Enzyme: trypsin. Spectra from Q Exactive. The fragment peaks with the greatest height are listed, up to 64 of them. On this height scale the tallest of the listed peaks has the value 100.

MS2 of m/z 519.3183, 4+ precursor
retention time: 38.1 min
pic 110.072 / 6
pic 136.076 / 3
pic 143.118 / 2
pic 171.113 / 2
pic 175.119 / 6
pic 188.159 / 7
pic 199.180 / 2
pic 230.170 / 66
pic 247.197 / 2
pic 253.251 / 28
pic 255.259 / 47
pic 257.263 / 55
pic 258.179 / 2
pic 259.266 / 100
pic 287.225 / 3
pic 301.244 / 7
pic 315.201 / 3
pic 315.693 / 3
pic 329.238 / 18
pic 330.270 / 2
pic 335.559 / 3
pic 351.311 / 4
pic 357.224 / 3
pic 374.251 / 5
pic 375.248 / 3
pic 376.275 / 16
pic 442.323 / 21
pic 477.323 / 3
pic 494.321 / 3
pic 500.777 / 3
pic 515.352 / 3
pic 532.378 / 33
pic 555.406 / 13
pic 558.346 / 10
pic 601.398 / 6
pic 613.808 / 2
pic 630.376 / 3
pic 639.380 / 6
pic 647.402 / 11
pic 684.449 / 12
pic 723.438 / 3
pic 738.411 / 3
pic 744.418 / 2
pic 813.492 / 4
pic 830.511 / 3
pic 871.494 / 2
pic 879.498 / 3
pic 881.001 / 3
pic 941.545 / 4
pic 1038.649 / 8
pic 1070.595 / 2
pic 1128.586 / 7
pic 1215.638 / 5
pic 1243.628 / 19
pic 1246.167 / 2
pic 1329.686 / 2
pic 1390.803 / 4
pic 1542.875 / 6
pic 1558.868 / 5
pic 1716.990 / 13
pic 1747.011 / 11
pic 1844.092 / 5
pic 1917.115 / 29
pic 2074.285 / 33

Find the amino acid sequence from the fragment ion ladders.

Taking the precursor at m/z 519.3183 with its charge of 4+, we get a neutral mass of 2073.244 Da.

From a start of water plus a proton (19.018), the y ions read from the C-terminal end:
y1 376.275: +357.257 = K(+229.16)
y2 532.378: +156.103 = R
y3 647.402: +115.024 = D
y? 1390.803: +743.401 = residues left unassigned
From the last y ion up to MH+: 683.45 = residues left unassigned

Series: b; read from: N-terminus; start: a proton (1.007):
b1 329.238: +328.231 = V with the terminal +229.16
b2 442.323: +113.085 = L/I
b3 555.406: +113.083 = L/I
b4 684.449: +129.043 = E
b5 813.492: +129.043 = E
b6 941.545: +128.053 = Q
b7 1070.595: +129.050 = E
b9 1542.875: +472.280 = maybe D + K(+229.16); order not shown
Last b -> MH+ - H2O (whole peptide): 513.37 = maybe K(+229.16) + R; order not shown

Given the precursor mass, the b ion at 1070.595 and the y ion at 647.402 break bonds that are 357.26 apart: K(+229.16)

Calculated mass 2073.240 Da; matched peptide (+229.16)-VLLEEQEK(+229.16)DRK(+229.16). Telling L from I takes more than these masses.

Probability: 99%
Ions assigned:
mz,ion
230.17,cleaved tag
532.38,y2+
442.32,b2+
329.24,b1+
376.28,y1+
555.41,b3+
684.45,b4+
647.40,y3+
558.35,y5-H2O++
301.24,a1+
1542.88,b9+
813.49,b5+
1390.80,y7+
941.55,b6+
515.35,y2-NH3+
494.32,y4-NH3++
335.56,y4+++
315.20,y3-H2O++
630.38,y3-NH3+
315.69,y3-NH3++
1070.60,b7+
258.18,y2-NH3++